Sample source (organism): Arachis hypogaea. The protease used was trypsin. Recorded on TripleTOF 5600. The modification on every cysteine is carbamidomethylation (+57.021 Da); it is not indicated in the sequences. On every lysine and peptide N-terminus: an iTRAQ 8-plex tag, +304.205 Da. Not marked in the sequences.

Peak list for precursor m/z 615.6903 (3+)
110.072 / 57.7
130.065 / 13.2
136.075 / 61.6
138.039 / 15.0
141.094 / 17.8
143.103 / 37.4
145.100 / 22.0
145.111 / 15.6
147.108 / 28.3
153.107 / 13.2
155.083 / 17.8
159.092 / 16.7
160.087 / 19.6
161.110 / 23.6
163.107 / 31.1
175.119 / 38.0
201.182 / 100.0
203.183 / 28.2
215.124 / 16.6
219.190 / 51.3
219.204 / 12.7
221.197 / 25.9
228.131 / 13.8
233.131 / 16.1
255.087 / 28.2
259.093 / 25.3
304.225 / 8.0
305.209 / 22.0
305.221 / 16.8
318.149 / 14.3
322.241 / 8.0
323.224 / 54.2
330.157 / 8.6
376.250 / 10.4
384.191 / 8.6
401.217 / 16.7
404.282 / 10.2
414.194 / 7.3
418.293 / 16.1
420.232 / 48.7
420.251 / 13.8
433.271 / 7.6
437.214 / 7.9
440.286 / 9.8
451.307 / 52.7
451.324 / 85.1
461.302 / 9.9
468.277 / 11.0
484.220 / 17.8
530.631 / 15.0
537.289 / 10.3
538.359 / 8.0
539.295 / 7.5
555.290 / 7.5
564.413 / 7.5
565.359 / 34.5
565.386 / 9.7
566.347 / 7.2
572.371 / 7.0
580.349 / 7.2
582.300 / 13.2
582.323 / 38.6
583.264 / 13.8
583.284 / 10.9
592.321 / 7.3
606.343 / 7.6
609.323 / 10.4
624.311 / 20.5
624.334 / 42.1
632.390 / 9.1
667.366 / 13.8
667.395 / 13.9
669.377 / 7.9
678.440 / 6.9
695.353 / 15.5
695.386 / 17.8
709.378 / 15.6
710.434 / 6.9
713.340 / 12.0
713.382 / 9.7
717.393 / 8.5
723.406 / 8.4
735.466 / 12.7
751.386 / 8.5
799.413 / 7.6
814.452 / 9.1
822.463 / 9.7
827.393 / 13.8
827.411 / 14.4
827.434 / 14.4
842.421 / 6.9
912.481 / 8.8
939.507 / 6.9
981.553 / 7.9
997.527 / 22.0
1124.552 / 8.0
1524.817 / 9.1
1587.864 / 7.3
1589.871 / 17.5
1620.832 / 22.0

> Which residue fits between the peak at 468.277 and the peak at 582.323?
A gap of 114.046 fits asparagine (N), residue mass 114.043.

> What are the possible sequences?
1. YNMNLGLGLNK, high

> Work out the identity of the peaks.
immonium Y at 136.075 | a1 at 440.286 | y1 at 451.324 | b1 at 468.277 | y2 at 565.359 | b2 at 582.323 | y3 at 678.440 | b3-H2O at 695.353 | y4 at 735.466 | a4 at 799.413 | b4 at 827.393 | b6 at 997.527

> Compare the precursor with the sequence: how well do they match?
Compared with the calculated m/z (615.6886), the error amounts to +2.8 ppm.